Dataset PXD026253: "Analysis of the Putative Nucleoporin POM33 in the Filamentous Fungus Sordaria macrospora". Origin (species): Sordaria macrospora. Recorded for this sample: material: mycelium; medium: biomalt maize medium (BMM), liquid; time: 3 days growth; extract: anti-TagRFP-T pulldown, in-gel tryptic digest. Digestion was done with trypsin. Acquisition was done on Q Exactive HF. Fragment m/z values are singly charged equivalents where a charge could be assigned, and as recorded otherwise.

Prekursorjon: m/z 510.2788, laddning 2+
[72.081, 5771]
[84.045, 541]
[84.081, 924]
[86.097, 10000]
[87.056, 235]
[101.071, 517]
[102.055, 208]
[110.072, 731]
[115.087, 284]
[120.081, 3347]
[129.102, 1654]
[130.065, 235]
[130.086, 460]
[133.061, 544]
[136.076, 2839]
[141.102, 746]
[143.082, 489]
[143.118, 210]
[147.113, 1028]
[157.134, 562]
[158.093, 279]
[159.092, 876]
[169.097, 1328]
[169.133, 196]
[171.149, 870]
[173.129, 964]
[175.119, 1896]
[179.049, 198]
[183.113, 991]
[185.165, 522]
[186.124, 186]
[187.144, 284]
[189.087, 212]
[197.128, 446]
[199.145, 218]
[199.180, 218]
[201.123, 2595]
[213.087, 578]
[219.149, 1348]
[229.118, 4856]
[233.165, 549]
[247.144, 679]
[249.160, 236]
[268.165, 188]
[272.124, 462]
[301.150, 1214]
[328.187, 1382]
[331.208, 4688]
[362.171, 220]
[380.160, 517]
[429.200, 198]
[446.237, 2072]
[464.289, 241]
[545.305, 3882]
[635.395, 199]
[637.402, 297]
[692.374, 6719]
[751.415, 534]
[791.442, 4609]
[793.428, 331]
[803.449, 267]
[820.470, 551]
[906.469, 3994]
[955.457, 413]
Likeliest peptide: IDVFVDGVR
Probability: 99%
Molecular formula: C46H74N12O14; Protein: Monooxygenase (SMACR_00546, A0A8S9A5L4); Protein positions: 360-368; Observed mass: 1018.543 Da; Residues the ladder does not order: G7-V8
Ion assignments:
72.08 Imm-V
86.10 Imm-L/I
120.08 Imm-F
158.09 y1-NH3
175.12 y1
201.12 a2
219.15 internal VF-CO
229.12 b2
247.14 internal VF
272.12 internal VDG
328.19 b3
331.21 y3
362.17 internal DVF
446.24 y4
545.31 y5
692.37 y6
791.44 y7
906.47 y8